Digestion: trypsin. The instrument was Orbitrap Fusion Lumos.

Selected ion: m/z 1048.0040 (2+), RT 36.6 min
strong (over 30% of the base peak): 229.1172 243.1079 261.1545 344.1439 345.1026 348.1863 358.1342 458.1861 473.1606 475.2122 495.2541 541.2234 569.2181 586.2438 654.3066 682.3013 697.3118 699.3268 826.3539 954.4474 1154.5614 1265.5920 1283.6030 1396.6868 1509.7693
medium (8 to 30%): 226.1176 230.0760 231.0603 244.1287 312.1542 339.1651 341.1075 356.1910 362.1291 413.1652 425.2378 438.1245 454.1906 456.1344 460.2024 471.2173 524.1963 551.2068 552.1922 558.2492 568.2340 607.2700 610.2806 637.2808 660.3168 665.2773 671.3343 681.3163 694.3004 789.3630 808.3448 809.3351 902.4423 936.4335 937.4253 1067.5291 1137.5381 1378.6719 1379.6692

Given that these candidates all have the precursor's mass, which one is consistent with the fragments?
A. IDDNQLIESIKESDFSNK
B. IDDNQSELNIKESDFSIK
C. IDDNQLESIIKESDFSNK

A

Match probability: 99%
Fragment assignments:
y2: 261.1545
y3: 348.1863
y4: 495.2541
y5: 610.2806
y6: 697.3118
y7: 826.3539
y8: 954.4474
y9: 1067.5291
y10: 1154.5614
y11: 1283.6030
y12: 1396.6868
y13: 1509.7693
b2: 229.1172
b3: 344.1439
b4: 458.1861
b5: 586.2438
b6: 699.3268
y2-NH3: 244.1287
y7-H2O: 808.3448
y7-NH3: 809.3351
y8-H2O: 936.4335
y8-NH3: 937.4253
y10-NH3: 1137.5381
y11-H2O: 1265.5920
y12-H2O: 1378.6719
y12-NH3: 1379.6692
b5-H2O: 568.2340
b5-NH3: 569.2181
b6-H2O: 681.3163
b6-NH3: 682.3013
a5: 558.2492
a6: 671.3343
int(DN): 230.0760
int(DD): 231.0603
int(NQ): 243.1079
int(DDN): 345.1026
int(NQL): 356.1910
int(DNQ): 358.1342
int(KESD): 460.2024
int(DNQL): 471.2173
int(DDNQ): 473.1606